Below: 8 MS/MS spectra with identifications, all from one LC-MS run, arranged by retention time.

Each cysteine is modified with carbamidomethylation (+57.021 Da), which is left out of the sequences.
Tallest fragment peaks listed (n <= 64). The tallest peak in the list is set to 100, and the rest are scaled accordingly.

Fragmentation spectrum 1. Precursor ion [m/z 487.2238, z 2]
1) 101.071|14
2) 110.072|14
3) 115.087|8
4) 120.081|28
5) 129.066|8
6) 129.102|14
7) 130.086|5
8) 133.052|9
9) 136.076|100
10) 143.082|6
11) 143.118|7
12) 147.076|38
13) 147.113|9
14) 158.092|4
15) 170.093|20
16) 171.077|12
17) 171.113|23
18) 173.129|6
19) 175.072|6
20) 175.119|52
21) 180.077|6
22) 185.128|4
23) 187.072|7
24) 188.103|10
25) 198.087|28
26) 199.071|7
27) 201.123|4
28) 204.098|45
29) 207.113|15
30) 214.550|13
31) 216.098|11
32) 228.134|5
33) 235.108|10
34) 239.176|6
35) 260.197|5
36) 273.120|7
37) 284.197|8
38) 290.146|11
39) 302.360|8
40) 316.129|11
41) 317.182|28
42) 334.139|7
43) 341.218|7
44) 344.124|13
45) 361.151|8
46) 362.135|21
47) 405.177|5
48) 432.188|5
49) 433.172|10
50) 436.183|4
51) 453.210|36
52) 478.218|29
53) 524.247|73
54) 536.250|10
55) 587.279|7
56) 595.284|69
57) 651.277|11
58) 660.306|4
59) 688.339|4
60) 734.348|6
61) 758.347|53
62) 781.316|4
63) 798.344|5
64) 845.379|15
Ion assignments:
* 136.08 = imm. Y
* 524.25 = y4
* 595.28 = y5
* 758.35 = y6
* 175.12 = y1
* 453.21 = y3
* 478.22 = parent-H2O++
* 198.09 = b2-H2O
* 362.14 = b3-NH3
* 845.38 = y7
* 207.11 = internal-YA-CO
* 101.07 = a1
* 290.15 = y2
* 216.10 = b2
* 433.17 = b4-NH3
* 188.10 = a2
* 235.11 = internal-YA
* 361.15 = b3-H2O
* 115.09 = internal-AA-CO
* 199.07 = b2-NH3
* 273.12 = y2-NH3
* 143.08 = internal-AA
* 432.19 = b4-H2O
* 158.09 = y1-NH3
* 436.18 = y3-NH3
* 781.32 = b7-H2O
Best match: QSYAAYDR [confident, 99%]
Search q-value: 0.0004; Protein: NADH-quinone oxidoreductase subunit D (nuoD, Q5ZRU1); Observed mass: 972.433 Da

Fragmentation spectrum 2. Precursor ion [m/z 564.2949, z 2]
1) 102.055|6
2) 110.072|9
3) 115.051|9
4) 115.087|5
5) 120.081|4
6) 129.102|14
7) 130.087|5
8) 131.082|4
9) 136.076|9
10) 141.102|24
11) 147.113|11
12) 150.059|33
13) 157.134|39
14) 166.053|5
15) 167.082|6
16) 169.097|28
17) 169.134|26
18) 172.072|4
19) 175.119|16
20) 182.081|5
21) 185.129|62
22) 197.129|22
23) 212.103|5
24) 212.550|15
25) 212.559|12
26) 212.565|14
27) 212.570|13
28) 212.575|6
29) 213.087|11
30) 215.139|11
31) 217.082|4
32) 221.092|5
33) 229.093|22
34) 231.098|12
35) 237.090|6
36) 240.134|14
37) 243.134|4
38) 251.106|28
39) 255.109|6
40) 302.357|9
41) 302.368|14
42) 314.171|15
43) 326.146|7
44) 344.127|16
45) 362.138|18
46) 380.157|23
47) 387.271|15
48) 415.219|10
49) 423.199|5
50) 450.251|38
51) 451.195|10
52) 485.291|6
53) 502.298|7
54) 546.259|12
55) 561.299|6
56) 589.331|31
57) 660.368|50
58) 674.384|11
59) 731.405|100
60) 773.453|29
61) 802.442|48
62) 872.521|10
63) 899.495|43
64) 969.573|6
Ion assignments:
* 731.41 = y7
* 660.37 = y6
* 802.44 = y8
* 899.50 = y9
* 450.25 = y9++
* 589.33 = y5
* 380.16 = b5-NH3
* 229.09 = b3
* 175.12 = y1
* 387.27 = y3
* 240.13 = internal-PAA
* 415.22 = internal-SDLV
* 451.20 = b6-NH3
* 115.05 = b2
* 502.30 = y4
* 326.15 = b4
Best match: GGNPAAASDLVR [confident, 99%]
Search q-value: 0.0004; Observed mass: 1126.575 Da

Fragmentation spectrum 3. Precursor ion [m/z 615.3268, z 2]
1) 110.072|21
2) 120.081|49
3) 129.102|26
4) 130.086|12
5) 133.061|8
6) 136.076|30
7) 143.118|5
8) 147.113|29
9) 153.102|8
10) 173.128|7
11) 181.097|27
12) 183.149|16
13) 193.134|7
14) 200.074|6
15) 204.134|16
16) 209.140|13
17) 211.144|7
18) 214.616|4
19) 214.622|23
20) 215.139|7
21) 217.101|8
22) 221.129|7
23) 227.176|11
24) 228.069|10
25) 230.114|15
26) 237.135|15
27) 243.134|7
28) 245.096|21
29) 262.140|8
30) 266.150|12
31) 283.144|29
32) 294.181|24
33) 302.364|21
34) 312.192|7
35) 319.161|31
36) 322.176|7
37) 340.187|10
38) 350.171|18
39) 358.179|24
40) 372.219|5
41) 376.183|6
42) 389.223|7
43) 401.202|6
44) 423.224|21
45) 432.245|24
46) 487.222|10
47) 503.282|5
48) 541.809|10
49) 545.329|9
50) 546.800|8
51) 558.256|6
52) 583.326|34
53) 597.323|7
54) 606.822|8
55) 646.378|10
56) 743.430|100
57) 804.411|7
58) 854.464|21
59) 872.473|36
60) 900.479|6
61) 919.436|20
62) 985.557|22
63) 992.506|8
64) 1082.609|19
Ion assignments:
* 743.43 = y7
* 872.47 = y8
* 583.33 = parent-CH4SO++
* 319.16 = y3
* 147.11 = y1
* 181.10 = b2-CH4SO
* 129.10 = y1-H2O
* 432.25 = y4
* 294.18 = b3-CH4SO
* 358.18 = b3
* 985.56 = y9
* 854.46 = y8-H2O
* 245.10 = b2
* 423.22 = b4-CH4SO
* 1082.61 = y10
* 130.09 = y1-NH3
* 646.38 = y6
* 487.22 = b4
* 541.81 = y10++
* 340.19 = internal-PIE
* 545.33 = y5
* 217.10 = a2
* 262.14 = y2
* 322.18 = internal-PIE-H2O
* 312.19 = internal-PTI
* 597.32 = internal-PTIIGD
* 372.22 = y7++
Best match: M[Oxidation]PIEPTIIGDK [confident, 99%]
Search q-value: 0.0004; Observed mass: 1228.639 Da

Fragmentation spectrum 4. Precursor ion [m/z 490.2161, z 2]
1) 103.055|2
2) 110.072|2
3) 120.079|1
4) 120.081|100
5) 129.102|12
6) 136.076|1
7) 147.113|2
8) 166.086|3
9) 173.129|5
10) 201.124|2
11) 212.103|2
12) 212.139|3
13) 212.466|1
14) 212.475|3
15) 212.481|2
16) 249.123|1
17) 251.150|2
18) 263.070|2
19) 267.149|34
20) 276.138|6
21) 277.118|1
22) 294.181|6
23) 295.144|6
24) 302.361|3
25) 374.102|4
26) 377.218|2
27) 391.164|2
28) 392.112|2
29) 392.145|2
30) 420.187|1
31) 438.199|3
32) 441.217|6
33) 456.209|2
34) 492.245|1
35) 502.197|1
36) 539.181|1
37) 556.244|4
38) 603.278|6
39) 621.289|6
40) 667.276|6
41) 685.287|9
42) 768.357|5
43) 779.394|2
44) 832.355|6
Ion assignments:
* 120.08 = imm. F
* 267.15 = a2
* 685.29 = y5
* 832.36 = y6
* 294.18 = y2
* 621.29 = y5-CH4SO
* 441.22 = y3
* 667.28 = y5-H2O
* 295.14 = b2
* 276.14 = internal-M[Oxidation]K
* 768.36 = y6-CH4SO
* 374.10 = internal-EDM[Oxidation]-H2O
* 556.24 = y4
* 166.09 = y1
* 392.11 = internal-EDM[Oxidation]
* 377.22 = y3-CH4SO
* 263.07 = internal-DM[Oxidation]
* 392.15 = internal-FED
* 391.16 = internal-DM[Oxidation]K
* 277.12 = internal-FE
* 492.25 = y4-CH4SO
* 249.12 = internal-FE-CO
* 539.18 = internal-FEDM[Oxidation]
Best match: FFEDM[Oxidation]KF [confident, 99%]
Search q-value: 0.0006; Protein: Chaperone protein DnaJ (dnaJ, P50025); Observed mass: 978.418 Da

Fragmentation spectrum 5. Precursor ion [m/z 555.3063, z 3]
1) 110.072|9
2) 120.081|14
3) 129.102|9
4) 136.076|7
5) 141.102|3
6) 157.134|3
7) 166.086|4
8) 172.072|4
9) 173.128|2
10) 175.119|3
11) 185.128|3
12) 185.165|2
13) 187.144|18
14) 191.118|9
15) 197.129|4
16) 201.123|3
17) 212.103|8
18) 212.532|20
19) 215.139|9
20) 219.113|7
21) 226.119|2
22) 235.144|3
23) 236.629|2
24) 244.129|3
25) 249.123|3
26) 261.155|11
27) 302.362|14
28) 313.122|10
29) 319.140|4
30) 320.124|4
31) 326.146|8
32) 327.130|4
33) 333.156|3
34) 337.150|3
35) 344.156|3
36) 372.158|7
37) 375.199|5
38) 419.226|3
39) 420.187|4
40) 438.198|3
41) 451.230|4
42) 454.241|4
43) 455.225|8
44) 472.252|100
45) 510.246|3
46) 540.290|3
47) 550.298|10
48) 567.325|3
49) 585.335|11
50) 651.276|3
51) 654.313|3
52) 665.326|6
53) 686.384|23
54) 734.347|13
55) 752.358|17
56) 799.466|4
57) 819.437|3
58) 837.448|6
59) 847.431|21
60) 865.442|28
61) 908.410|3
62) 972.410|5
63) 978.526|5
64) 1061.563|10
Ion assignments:
* 472.25 = y4
* 865.44 = b8
* 686.38 = y6
* 847.43 = b8-H2O
* 187.14 = internal-IT-CO
* 752.36 = b7
* 734.35 = b7-H2O
* 261.16 = y2
* 585.34 = y5
* 1061.56 = b10-H2O
* 550.30 = b5
* 110.07 = imm. H
* 129.10 = y1-H2O
* 215.14 = internal-IT
* 326.15 = internal-PNN
* 212.10 = internal-PN
* 455.23 = y4-NH3
* 665.33 = b6
* 837.45 = a8
* 375.20 = y3
* 978.53 = b9
* 799.47 = y7
* 197.13 = internal-IT-H2O
* 451.23 = b4
* 454.24 = y4-H2O
* 157.13 = a2
* 540.29 = b10++
* 185.13 = b2
* 201.12 = internal-SL
* 244.13 = y2-NH3
* 236.63 = y4++
* 226.12 = b4++
* 173.13 = internal-SL-CO
Best match: LAEHVDSLITIPNNK [confident, 99%]
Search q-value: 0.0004; Protein: Cell division protein FtsZ (ftsZ, A0A2S6EV62); Observed mass: 1662.897 Da

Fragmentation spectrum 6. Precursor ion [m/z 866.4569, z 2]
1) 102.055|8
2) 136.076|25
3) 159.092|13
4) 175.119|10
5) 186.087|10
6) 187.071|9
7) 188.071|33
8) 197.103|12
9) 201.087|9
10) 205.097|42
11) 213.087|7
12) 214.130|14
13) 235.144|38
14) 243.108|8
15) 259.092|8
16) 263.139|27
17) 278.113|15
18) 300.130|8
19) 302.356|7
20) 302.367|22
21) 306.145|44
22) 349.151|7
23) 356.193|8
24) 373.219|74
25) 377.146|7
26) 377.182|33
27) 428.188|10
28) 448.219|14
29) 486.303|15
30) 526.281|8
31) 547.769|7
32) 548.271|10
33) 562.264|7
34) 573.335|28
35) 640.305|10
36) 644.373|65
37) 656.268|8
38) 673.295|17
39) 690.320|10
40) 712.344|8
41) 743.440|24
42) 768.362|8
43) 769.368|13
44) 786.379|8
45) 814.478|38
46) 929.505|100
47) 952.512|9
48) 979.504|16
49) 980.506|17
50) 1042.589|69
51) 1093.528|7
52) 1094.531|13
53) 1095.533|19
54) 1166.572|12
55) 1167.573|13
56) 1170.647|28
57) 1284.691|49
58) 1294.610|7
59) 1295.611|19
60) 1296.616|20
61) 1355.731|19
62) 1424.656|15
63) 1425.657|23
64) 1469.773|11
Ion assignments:
* 929.51 = y9
* 373.22 = y3
* 1042.59 = y10
* 644.37 = y6
* 1284.69 = y12
* 814.48 = y8
* 235.14 = a2
* 377.18 = b3
* 1170.65 = y11
* 573.34 = y5
* 263.14 = b2
* 136.08 = imm. Y
* 743.44 = y7
* 1355.73 = y13
* 673.30 = b6-NH3
* 278.11 = internal-YN
* 486.30 = y4
* 448.22 = b4
* 1469.77 = y14
* 186.09 = internal-NA
* 428.19 = internal-NANQ
* 690.32 = b6
* 175.12 = y1
* 187.07 = internal-DA
* 356.19 = y3-NH3
* 243.11 = internal-NQ
* 786.38 = b7-NH3
* 300.13 = internal-NAN
* 349.15 = internal-YNA
* 562.26 = b5
Best match: VYNANQIDAVASLPTR [confident, 99%]
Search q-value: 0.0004; Protein: Large ribosomal subunit protein uL10 (rplJ, Q5ZYQ2); Observed mass: 1730.899 Da

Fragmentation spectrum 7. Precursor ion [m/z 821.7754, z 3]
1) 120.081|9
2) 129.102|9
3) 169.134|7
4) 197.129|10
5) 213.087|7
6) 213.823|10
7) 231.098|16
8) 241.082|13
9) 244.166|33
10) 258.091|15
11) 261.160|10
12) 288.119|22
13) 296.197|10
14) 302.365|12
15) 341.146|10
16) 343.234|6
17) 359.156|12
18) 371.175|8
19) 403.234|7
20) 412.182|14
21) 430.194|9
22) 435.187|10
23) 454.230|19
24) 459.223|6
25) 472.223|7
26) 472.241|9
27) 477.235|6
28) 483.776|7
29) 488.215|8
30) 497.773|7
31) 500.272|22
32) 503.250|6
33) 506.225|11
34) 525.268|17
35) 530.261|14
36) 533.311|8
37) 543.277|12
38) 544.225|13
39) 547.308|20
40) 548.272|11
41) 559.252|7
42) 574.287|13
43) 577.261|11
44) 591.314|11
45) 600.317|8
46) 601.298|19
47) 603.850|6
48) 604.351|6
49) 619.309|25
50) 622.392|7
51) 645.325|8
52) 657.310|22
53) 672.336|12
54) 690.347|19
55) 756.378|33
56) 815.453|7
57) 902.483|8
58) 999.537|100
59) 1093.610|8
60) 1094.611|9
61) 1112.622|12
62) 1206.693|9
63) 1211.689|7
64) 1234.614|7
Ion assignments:
* 999.54 = y9
* 244.17 = y2
* 657.31 = internal-PSTEEI
* 500.27 = y9++
* 231.10 = a2
* 241.08 = b2-H2O
* 544.23 = internal-PSTEE
* 1112.62 = y10
* 296.20 = internal-PVV
* 129.10 = y1-H2O
* 1094.61 = y10-H2O
* 902.48 = y8
* 371.18 = internal-PCL
* 600.32 = internal-PCLTK
* 1211.69 = y11
* 1234.61 = b11-H2O
* 472.22 = internal-PCLT
* 815.45 = y7
* 343.23 = y3
Best match: EEPCLTKPTPVVLPSTEEIVPK [probable, 90%]
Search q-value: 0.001; Protein: Uncharacterized protein (JBJ86_13620, A0AAN5PJ70); Observed mass: 2462.304 Da

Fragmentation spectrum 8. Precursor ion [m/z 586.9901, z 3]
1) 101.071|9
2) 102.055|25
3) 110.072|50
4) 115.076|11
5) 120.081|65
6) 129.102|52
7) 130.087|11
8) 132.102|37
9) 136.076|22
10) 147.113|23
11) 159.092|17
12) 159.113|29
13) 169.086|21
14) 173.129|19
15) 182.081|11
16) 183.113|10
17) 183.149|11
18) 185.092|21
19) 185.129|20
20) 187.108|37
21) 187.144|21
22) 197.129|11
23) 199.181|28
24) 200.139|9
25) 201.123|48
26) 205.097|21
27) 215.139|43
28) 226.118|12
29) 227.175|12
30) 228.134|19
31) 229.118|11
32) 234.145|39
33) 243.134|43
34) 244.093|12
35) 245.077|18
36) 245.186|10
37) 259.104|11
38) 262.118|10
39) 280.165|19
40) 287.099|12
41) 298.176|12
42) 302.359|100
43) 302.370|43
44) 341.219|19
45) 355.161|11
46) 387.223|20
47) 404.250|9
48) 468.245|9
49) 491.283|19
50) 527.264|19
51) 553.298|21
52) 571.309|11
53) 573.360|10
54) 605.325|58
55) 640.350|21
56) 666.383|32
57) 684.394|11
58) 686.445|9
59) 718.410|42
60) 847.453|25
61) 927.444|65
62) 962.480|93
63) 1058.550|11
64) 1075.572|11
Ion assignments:
* 962.48 = y9
* 605.33 = y6
* 129.10 = y1-H2O
* 718.41 = y7
* 234.15 = y2
* 187.11 = b2
* 666.38 = b7-H2O
* 159.11 = a2
* 102.06 = imm. E
* 847.45 = y8
* 147.11 = y1
* 553.30 = b6-H2O
* 387.22 = b4
* 280.17 = internal-LSP-H2O
* 491.28 = y5
* 298.18 = internal-LSP
* 259.10 = internal-NSG
* 1075.57 = y10
* 130.09 = y1-NH3
* 684.39 = b7
* 571.31 = b6
* 404.25 = y4
Best match: VSLSPSIIDELNSGISK [confident, 99%]
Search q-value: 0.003; Observed mass: 1757.948 Da

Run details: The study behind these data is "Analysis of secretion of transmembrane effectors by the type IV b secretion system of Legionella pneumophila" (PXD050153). The biological material was derived from Legionella pneumophila. Digestion of the proteins employed trypsin. How were the spectra acquired? On Q Exactive, using HCD.